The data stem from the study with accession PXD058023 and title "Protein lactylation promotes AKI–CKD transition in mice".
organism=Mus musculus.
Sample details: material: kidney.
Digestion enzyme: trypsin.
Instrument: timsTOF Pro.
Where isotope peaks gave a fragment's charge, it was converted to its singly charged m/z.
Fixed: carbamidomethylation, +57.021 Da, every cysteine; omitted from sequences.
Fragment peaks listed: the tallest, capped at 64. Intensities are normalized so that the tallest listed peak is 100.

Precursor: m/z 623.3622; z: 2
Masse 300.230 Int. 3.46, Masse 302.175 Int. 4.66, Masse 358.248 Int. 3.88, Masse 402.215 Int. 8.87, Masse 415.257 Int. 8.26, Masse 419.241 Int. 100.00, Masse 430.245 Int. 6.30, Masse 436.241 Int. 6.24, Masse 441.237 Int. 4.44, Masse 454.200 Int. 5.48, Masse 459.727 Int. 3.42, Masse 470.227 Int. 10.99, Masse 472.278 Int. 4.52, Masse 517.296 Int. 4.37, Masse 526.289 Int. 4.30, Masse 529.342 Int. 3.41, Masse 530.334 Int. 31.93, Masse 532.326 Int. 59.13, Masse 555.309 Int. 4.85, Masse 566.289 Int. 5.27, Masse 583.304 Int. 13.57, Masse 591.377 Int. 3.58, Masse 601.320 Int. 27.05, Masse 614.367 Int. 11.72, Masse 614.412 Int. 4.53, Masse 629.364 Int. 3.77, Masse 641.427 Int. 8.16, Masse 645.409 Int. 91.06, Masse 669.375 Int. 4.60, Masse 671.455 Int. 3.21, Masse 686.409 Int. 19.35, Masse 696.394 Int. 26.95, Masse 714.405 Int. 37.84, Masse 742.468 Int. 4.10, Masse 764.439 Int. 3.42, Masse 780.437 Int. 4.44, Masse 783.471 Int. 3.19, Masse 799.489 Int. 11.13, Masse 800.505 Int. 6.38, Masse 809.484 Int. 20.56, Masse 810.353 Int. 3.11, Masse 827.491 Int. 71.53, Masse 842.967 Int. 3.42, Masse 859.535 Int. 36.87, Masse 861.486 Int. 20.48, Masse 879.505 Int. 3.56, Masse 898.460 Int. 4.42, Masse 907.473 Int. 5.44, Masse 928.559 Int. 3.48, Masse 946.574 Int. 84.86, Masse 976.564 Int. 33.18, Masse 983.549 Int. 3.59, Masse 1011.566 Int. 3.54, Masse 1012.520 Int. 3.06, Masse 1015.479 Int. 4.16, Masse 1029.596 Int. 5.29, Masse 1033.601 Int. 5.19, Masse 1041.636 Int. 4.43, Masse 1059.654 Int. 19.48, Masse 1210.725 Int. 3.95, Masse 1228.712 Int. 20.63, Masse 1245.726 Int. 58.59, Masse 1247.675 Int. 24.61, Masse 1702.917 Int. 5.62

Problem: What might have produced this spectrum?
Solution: GELSK[+86.0368]LLPFR
Certainty: highly likely

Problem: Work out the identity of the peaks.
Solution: y3 = 419.241; y5 = 645.409; y7 = 946.574; b7 = 827.491; y4 = 532.326; p = 1245.726; b6 = 714.405; y6 = 859.535; y8²⁺ = 530.334; b5 = 601.320; b6-H2O = 696.394; b7-H2O = 809.484; y8 = 1059.654; a6 = 686.409; b5-H2O = 583.304; p-H2O²⁺ = 614.367; a7 = 799.489; y3-NH3 = 402.215; int(LSK[+86.0368]) = 415.257; y8-H2O = 1041.636; y7-H2O = 928.559

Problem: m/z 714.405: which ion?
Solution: The m/z 714.405 peak is b6, meaning the first 6 residues (GELSKL), charge 1+.

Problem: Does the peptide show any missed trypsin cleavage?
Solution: Zero missed sites.

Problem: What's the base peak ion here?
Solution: mz=419.241; ion=y3; description=the last 3 residues (PFR), charge 1+

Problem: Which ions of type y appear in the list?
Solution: y3, y4, y5, y6, y7 and y8.